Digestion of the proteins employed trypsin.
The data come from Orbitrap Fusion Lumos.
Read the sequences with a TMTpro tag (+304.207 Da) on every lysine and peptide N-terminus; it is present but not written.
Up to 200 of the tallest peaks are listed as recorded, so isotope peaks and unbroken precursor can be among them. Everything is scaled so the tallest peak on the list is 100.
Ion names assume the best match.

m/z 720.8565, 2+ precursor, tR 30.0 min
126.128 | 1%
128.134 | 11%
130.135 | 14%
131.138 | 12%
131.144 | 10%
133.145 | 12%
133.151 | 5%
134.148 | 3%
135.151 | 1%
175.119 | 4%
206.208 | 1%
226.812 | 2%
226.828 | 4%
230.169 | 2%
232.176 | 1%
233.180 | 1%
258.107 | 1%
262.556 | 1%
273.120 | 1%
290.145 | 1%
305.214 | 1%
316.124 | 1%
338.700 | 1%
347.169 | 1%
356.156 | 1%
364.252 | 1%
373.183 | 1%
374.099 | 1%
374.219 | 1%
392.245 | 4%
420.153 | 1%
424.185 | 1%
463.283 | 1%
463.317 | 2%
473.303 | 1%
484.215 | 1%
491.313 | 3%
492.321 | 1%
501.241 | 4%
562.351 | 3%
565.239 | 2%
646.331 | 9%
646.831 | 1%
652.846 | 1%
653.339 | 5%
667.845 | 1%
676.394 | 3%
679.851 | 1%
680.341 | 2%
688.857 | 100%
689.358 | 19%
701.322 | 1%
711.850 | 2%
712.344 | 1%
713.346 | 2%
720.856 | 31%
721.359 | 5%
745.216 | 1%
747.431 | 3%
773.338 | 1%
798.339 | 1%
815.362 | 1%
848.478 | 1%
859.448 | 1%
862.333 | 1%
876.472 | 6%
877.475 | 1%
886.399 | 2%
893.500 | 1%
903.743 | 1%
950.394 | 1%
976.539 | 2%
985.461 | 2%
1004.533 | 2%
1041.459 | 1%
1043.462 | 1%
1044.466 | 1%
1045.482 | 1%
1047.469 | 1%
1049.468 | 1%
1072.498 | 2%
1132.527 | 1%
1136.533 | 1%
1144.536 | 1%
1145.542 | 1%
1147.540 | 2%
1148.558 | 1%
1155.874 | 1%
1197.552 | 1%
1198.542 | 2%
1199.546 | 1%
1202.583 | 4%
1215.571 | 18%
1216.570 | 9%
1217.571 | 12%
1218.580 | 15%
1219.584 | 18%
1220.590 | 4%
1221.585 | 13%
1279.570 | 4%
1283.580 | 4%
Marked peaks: 175.119 y1, 290.145 y2, 565.239 y4, 950.394 y8, 1049.468 y9, 392.245 b1, 491.313 b2, 562.351 b3, 676.394 b4, 747.431 b5, 876.472 b6, 1004.533 b7, 273.120 y2-NH3, 373.183 y3-CH4SO, 420.153 y3-NH3, 501.241 y4-CH4SO, 701.322 y6-CH4SO, 815.362 y7-CH4SO, 862.333 y7-NH3, 886.399 y8-CH4SO, 473.303 b2-H2O, 859.448 b6-NH3, 364.252 a1, 463.317 a2, 848.478 a6, 976.539 a7, 688.857 precursor-CH4SO(2+), 711.850 precursor-H2O(2+), 720.856 precursor(2+), 305.214 cleaved tag, 126.128 reporter ion, 128.134 reporter ion, 130.135 reporter ion, 131.138 reporter ion, 131.144 reporter ion, 133.145 reporter ion, 133.151 reporter ion, 134.148 reporter ion, 135.151 reporter ion, 492.321 b2 isotope, 689.358 precursor-CH4SO(2+) isotope, 721.359 precursor(2+) isotope, 877.475 b6 isotope
Leading candidate: SVANAEQM[Oxidation]DR - very likely
PTMs: oxidation on M8 | Mass error: -1.0 ppm | Bonds covered: 9 of 9 | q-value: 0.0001 | Measured neutral mass: 1439.698 Da | Residues whose order the peaks leave open: none